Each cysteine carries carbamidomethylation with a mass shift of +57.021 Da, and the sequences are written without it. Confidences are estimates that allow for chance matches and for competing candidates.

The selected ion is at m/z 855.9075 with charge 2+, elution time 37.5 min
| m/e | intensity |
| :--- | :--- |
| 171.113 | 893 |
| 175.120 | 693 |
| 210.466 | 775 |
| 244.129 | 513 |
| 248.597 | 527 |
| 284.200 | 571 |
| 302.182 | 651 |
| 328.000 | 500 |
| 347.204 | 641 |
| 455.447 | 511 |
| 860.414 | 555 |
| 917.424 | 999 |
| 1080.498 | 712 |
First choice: AVLAEM[+15.9949]YGPETADATR (confidence 90%)
Calculated mass: 1709.7931 Da
Mass error: +4.3 ppm
Intensity explained: 59%
Backbone bonds with an ion: 7 of 15
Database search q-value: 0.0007
Protein match: Triosephosphate isomerase (PHATRDRAFT_50738, B7FT67)
Residues the ladder does not order: A1-V2, A4-M6, P9-D13, A14-T15
Assigned peaks:
171.113  b2
175.120  y1
284.200  b3
347.204  y3
860.414  y8
917.424  y9
1080.498  y10

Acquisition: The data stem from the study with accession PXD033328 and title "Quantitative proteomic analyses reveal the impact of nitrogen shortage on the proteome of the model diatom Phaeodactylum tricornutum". Species: Phaeodactylum tricornutum. Experimental condition: strain: Pt1 CCMP2561; material: cells; time: 7 days. Digested with trypsin. Tandem mass spectra were obtained on Q Exactive HF by means of HCD fragmentation.